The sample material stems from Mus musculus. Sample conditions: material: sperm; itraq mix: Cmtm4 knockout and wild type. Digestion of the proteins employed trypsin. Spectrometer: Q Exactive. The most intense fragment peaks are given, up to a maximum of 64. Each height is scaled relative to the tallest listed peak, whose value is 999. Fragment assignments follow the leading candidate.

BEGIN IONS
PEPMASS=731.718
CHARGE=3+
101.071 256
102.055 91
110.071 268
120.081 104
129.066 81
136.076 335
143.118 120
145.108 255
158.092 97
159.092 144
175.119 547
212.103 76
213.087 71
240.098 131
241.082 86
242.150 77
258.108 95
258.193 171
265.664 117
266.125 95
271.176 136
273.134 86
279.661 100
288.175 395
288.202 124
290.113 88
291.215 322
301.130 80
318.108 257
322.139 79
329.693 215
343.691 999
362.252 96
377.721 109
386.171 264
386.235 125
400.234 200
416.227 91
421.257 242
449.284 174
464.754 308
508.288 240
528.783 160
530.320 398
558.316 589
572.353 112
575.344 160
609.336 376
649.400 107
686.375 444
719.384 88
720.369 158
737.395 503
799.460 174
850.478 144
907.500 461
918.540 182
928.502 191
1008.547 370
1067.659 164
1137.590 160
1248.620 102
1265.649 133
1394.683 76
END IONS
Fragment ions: b4^2 at 343.691, b3 at 558.316, y1 at 175.119, y6 at 737.395, y8 at 907.500, b4 at 686.375, a3 at 530.320, y5 at 609.336, y9 at 1008.547, Y immonium at 136.076, b6^2 at 464.754, H immonium at 110.071, Q immonium at 101.071, intact tag at 145.108, b2 at 421.257, y4 at 508.288, b5^2 at 400.234, b6 at 928.502, b5 at 799.460, b1 at 258.193, y10 at 1137.590, b7^2 at 528.783, y6-NH3 at 720.369, y7 at 850.478, y2-NH3 at 271.176, y11 at 1265.649, EQ-H2O internal at 240.098, y2 at 288.202, y11-NH3 at 1248.620, b3^2 at 279.661, y1-NH3 at 158.092, HQ internal at 266.125, EQ internal at 258.108, E immonium at 102.055, y6-H2O at 719.384, YH-CO internal at 273.134, YH internal at 301.130, TGY internal at 322.139, QL internal at 242.150, y12 at 1394.683
What it could be: {"[iTRAQ4plex]-LYHQLEQETGIQTGYLR": "99%"}
Mods: an iTRAQ 4-plex tag on the N-terminus
Protein: Pyruvate dehydrogenase phosphatase regulatory subunit, mitochondrial (Pdpr, Q7TSQ8)
Protein's organism: Mus musculus
Neutral mass: 2192.132 Da
Order not shown by the fragments: G14-Y15